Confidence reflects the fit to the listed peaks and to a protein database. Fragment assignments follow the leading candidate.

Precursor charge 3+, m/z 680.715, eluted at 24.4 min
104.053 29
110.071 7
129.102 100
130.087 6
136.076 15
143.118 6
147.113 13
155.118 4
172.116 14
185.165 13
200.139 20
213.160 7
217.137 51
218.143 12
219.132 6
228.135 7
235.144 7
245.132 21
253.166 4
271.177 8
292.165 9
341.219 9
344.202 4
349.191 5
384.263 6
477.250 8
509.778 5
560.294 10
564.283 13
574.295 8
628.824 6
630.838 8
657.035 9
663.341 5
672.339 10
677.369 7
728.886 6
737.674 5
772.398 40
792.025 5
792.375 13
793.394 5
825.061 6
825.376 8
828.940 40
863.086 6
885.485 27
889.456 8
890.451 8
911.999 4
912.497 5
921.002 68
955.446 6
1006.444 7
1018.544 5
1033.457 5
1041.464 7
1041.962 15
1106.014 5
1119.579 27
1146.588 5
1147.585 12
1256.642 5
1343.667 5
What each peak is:
y1+ 147.113
y9+ 1119.579
y9++ 560.294
y10+ 1256.642
y10++ 628.824
y11+ 1343.667
y11++ 672.339
y12++ 728.886
y13++ 772.398
y14++ 828.940
y15++ 885.485
y16++ 921.002
y17+++ 657.035
b2+ 200.139
b3+ 271.177
b4+ 384.263
y1-H2O+ 129.102
y1-NH3+ 130.087
y11-H2O++ 663.341
y16-H2O++ 911.999
b3-H2O+ 253.166
imm H 110.071
y16-H2O++ 13C 912.497
First choice: AKALISISHPNFREELSK [99%]
Mods: none | Chemical formula: C91H150N26O27 | Monoisotopic mass: 2039.1164 Da | Bond coverage: 10 of 17 | Protein: Acetyl-CoA hydrolase/transferase (Celly_2056, F0REA3) | Position in protein: 397-414
Looks chimeric with: MLVYKAAMDKDNHENYDLSGAMAK, charge 4, m/z 679.57; its peaks: b2+ 245.132, b3+ 344.202, y3+ 349.191, y5+ 477.250, y6+ 564.283, y7+ 677.369

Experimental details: Species in the dataset: Cellulophaga lytica and Pseudosulfitobacter pseudonitzschiae. Experimental condition: material: cells from agar colonies; medium: RMAR agar (1.2% agar). The digest was prepared with trypsin. Tandem mass spectra were obtained on Orbitrap Exploris 480 by means of HCD fragmentation.